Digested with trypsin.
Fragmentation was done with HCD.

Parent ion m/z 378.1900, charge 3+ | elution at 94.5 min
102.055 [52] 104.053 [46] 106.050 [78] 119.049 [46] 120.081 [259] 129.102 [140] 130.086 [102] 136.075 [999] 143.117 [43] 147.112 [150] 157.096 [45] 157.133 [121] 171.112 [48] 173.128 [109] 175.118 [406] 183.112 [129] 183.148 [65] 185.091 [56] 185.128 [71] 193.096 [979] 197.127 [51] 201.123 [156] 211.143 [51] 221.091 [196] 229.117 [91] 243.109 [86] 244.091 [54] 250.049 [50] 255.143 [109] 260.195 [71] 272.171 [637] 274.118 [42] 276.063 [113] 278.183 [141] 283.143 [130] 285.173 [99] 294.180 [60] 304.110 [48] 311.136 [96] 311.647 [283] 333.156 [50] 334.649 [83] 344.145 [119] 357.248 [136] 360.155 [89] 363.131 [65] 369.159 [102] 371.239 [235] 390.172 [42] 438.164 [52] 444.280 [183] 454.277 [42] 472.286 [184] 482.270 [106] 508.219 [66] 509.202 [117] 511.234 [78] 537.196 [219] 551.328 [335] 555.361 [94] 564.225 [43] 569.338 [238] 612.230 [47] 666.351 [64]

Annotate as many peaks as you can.
y1 (175.118) | y2 (272.171) | y3 (371.239) | y4 (472.286) | y5 (569.338) | y5++ (285.173) | b2 (221.091) | b5 (564.225) | y2-NH3 (255.143) | y4-H2O (454.277) | y5-H2O (551.328) | y6-H2O (666.351) | a2 (193.096) | internal TV-CO (173.128) | internal TV-H2O (183.112) | internal VP (197.127) | internal TV (201.123) | internal LD (229.117) | internal LDD (344.145) | imm(Y) (136.075)

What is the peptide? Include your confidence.
1. GYLDDPTVPR (very strong, 99%)

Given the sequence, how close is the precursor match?
Calculated m/z 378.1926 implies an error of -6.9 ppm.

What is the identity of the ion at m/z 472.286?
The ion y4 accounts for m/z 472.286: the last 4 residues (TVPR), charge 1+.

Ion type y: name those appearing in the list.
y1, y2, y3, y4 and y5.